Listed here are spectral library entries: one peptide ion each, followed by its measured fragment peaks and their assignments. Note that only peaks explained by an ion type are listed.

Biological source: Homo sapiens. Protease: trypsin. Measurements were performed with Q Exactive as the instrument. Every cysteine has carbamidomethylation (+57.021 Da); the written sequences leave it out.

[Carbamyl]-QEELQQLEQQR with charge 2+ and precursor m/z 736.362
[1300.645, 100.00] (y10), [1171.613, 39.38] (y9)
[1042.564, 49.93] (y8), [929.483, 93.31] (y7)
[912.454, 29.76] (b7), [801.424, 51.61] (y6)
[784.399, 12.11] (y6-17), [673.364, 42.46] (y5)
[560.283, 24.12] (y4), [543.249, 9.80] (b4)
[431.235, 14.81] (y3), [430.157, 14.88] (b3)
[413.130, 3.95] (b3-17), [370.208, 1.79] (int LQQ)
[303.177, 4.75] (y2), [301.115, 6.34] (b2)
[284.088, 4.82] (b2-17), [259.093, 3.91] (int EE)
[242.150, 3.86] (int LQ), [241.082, 1.27] (int EE-18)
[175.119, 4.68] (y1), [172.072, 4.94] (b1)
Match confidence: 0.90

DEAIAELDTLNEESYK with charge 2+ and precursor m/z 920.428
[1411.665, 100.00] (y12), [1340.624, 38.06] (y11)
[1211.588, 55.76] (y10), [1098.498, 51.03] (y9)
[983.469, 26.03] (y8), [769.339, 18.82] (y6)
[526.255, 2.60] (y4), [429.199, 5.27] (b4)
[397.209, 2.88] (y3), [316.114, 23.47] (b3)
[314.171, 1.14] (int EAI), [245.077, 16.08] (b2)
[217.083, 2.19] (a2)
Match confidence: 0.99

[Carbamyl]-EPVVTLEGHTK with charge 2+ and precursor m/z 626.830
[1080.606, 15.32] (y10), [983.556, 23.38] (y9)
[884.484, 100.00] (y8), [866.474, 15.75] (y8-18)
[785.415, 69.24] (y7), [767.411, 10.17] (y7-18)
[684.366, 19.02] (y6), [666.352, 6.43] (y6-18)
[571.283, 9.91] (y5), [540.806, 9.32] (y10^2)
[442.241, 7.40] (y4), [369.177, 2.17] (b3)
[296.197, 3.22] (int PVV), [270.109, 2.86] (b2)
[248.161, 1.24] (y2), [197.129, 6.22] (int PV)
[173.056, 1.14] (b1), [169.134, 6.41] (int PV-28)
Match confidence: 0.90

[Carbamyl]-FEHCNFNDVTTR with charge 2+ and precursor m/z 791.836
[1263.553, 20.00] (y10), [1126.495, 100.00] (y9)
[1109.470, 12.37] (y9-17), [966.464, 43.10] (y8)
[852.423, 12.11] (y7), [783.326, 28.37] (prec-17^2)
[705.351, 8.23] (y6), [696.801, 6.80] (y11^2)
[687.800, 10.26] (y11-18^2), [632.280, 47.78] (y10^2)
[623.772, 4.27] (y10-17^2), [591.310, 2.05] (y5)
[476.283, 9.10] (y4), [457.182, 3.20] (b3)
[377.214, 2.79] (y3), [267.109, 1.09] (int EH)
Match confidence: 0.85